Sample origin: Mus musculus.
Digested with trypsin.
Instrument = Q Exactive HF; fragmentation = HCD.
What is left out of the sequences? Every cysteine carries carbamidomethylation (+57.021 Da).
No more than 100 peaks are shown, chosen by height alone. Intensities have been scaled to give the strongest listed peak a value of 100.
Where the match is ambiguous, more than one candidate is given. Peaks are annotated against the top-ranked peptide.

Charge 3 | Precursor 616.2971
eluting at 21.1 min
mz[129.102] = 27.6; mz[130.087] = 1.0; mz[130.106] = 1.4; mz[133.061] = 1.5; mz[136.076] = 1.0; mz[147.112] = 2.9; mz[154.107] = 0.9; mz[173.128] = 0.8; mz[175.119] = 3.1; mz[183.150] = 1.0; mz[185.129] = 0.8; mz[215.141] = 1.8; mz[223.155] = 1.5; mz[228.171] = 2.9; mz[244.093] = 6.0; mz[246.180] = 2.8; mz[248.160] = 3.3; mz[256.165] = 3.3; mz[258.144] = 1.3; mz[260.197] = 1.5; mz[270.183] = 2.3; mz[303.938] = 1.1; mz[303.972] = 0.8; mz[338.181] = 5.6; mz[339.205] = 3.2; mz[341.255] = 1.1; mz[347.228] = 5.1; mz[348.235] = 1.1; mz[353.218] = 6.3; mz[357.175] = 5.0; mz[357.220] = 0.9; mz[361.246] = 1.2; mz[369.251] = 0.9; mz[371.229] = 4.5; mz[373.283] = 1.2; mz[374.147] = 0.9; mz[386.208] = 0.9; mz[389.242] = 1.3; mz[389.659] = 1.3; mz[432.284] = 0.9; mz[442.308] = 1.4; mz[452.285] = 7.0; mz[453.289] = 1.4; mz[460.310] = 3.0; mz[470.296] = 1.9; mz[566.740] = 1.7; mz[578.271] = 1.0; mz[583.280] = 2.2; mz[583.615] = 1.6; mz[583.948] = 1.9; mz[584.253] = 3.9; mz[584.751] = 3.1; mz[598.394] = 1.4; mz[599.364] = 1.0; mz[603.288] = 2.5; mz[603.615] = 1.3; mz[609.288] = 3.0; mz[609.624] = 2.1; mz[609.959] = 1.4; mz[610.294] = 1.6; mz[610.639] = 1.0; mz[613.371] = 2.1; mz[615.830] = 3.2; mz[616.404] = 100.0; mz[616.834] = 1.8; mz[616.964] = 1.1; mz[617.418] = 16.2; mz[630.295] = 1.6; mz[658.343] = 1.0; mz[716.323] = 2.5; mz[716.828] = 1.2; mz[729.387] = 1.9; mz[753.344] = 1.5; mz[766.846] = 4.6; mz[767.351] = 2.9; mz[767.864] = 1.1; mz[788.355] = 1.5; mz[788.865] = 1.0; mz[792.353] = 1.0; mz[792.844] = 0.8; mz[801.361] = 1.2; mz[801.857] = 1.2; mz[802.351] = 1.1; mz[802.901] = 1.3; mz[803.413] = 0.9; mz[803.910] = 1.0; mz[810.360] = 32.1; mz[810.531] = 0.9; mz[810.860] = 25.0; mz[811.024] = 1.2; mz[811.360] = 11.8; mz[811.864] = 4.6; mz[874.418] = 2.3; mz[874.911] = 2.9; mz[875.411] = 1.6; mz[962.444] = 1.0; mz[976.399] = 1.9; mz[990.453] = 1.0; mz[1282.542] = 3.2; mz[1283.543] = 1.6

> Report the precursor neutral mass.
1845.869 Da [(m/z − 1.00728) × 3].

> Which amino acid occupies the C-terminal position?
R = arginine.

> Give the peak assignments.
y(1) at 175.119, y(2) at 338.181, y(4) at 630.295, y(7) at 976.399, y(11)++ at 716.323, y(12)++ at 766.846, y(13)++ at 810.360, y(14)++ at 874.418, b(2) at 228.171, y(13)-H2O++ at 801.361, immonium Y at 136.076, y(11)++ isotope at 716.828, y(12)++ isotope at 767.351, y(13)-H2O++ isotope at 801.857, y(13)-H2O++ 2nd isotope at 802.351, y(13)++ isotope at 810.860, y(13)++ 2nd isotope at 811.360, y(13)++ 3rd isotope at 811.864

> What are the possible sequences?
  VKSTGLREGCEYEYR | 99%